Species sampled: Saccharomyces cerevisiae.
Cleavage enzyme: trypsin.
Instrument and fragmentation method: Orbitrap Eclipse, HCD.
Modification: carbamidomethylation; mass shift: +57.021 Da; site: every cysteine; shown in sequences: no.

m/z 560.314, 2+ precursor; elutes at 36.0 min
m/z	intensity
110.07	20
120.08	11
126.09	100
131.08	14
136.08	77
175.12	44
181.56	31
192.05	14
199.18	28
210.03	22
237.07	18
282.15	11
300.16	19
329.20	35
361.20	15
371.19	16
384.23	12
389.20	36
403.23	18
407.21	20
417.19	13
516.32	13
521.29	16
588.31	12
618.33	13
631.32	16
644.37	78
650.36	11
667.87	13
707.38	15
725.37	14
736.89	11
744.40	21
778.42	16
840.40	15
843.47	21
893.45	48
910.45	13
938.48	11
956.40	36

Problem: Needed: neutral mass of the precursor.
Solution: It comes to 1118.613 Da, via (m/z − 1.00728) × 2.

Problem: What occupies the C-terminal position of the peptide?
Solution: Arginine (R).

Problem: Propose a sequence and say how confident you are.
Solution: LLDAGYAAK(+42.01)R, 99%

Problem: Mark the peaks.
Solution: 126.09: K(ac)-17 immonium, 136.08: Y immonium, 175.12: y1, 199.18: a2, 300.16: internal LDA, 650.36: y5, 707.38: y6, 778.42: y7, 893.45: y8

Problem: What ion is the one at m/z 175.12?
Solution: Peak m/z 175.12 -> y1: the last residue (R), charge 1+.

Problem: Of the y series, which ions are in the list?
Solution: y1, y5, y6, y7 and y8.

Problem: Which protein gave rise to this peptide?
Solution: Serine/threonine-protein phosphatase PP-Z1 (PPZ1, P26570), residues 370 to 379; number of other genes with the same peptide: 1.

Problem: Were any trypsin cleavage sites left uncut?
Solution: No missed cleavages.